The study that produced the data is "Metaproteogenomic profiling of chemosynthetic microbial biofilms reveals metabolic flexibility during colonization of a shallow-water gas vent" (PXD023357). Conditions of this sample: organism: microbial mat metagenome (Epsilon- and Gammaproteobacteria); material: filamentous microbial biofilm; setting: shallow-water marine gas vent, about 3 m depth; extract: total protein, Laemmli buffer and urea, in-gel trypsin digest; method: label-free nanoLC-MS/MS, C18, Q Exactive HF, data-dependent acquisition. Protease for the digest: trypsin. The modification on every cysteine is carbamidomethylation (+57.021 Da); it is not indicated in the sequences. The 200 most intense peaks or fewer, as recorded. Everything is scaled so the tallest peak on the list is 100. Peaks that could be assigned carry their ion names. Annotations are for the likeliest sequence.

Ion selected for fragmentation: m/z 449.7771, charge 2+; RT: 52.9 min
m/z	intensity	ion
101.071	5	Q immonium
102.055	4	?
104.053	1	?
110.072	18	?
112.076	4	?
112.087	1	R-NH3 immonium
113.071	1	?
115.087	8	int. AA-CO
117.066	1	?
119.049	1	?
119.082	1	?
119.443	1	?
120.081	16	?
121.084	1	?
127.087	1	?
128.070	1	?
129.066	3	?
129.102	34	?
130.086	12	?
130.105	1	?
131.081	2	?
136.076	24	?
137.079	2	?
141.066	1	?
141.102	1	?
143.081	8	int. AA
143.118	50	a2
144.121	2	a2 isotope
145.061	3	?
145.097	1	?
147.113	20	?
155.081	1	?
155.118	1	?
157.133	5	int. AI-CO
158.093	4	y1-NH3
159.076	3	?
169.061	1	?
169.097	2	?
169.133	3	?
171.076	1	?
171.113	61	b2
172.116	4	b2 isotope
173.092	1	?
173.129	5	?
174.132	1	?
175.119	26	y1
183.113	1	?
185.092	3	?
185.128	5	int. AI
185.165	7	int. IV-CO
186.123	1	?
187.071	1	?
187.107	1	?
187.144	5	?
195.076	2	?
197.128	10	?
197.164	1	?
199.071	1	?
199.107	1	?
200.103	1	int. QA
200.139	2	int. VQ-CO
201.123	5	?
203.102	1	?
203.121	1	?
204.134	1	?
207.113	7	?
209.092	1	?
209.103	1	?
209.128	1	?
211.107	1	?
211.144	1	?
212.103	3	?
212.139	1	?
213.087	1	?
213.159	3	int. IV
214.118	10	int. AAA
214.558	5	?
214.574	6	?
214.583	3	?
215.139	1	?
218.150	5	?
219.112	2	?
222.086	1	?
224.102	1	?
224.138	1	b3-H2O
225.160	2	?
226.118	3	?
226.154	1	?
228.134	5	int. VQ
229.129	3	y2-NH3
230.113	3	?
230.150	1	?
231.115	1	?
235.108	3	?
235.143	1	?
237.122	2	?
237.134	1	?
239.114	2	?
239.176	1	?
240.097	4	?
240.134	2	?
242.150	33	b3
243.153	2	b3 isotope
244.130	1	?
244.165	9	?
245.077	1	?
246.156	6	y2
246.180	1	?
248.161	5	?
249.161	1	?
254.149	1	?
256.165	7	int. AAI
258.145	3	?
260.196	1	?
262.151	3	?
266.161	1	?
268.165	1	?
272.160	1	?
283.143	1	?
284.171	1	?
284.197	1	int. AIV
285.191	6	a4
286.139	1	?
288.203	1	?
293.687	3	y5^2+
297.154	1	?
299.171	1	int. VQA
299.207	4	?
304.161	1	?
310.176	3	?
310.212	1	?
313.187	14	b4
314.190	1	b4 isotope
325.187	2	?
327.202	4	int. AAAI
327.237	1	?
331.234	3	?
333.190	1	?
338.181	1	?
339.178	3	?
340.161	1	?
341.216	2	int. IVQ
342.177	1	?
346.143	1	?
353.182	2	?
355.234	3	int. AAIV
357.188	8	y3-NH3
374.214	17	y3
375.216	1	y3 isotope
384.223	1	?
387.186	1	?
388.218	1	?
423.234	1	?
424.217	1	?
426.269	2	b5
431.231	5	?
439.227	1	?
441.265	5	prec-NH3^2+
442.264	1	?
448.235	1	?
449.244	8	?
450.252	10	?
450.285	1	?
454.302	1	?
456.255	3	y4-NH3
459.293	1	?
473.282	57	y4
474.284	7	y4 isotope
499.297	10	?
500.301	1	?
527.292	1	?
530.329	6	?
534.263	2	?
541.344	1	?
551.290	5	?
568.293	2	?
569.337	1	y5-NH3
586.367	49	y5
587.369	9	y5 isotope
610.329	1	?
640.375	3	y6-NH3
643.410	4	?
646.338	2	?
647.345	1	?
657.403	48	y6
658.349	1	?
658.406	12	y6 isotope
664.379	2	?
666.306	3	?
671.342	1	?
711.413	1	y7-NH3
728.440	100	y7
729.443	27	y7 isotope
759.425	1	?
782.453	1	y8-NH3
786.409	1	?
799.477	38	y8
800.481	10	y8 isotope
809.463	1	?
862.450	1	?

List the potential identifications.
VAAAIVQAR (firm)

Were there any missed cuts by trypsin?
None were missed.

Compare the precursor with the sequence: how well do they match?
A theoretical m/z of 449.7771 puts the error at +0.1 ppm.

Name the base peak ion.
m/z 728.440 is assigned as y7, that is, the last 7 residues (AAIVQAR), charge 1+.

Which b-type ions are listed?
b2, b3, b4 and b5.